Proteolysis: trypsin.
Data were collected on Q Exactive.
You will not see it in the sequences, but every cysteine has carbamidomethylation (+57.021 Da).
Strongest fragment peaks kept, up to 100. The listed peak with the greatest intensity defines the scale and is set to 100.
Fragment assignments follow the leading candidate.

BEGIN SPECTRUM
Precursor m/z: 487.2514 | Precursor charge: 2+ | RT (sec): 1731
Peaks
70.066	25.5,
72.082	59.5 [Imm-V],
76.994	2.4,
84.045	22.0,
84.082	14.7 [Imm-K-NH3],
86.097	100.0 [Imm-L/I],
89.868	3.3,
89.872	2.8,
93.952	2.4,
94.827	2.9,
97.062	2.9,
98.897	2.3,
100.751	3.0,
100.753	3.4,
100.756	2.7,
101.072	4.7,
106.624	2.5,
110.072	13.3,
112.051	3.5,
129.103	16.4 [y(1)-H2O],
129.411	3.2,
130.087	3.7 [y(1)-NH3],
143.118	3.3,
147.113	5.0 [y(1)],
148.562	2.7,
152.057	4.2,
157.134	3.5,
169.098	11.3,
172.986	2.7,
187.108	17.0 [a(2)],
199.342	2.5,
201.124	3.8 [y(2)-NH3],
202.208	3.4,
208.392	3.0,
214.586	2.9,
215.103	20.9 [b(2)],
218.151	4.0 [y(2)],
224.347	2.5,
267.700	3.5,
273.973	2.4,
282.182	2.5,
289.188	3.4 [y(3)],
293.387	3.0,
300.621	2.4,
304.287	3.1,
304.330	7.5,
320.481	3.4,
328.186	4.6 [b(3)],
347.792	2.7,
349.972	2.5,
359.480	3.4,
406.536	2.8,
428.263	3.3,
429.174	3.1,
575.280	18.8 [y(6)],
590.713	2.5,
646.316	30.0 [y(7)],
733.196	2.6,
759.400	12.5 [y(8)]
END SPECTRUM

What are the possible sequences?
VDIAGNDAAK
How sure: 0.99
Runners-up: none close

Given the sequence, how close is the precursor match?
The mass error is +0.6 ppm, as the calculated m/z is 487.2511.

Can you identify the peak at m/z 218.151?
Ion y(2) is the peak at m/z 218.151: the last 2 residues (AK), charge 1+.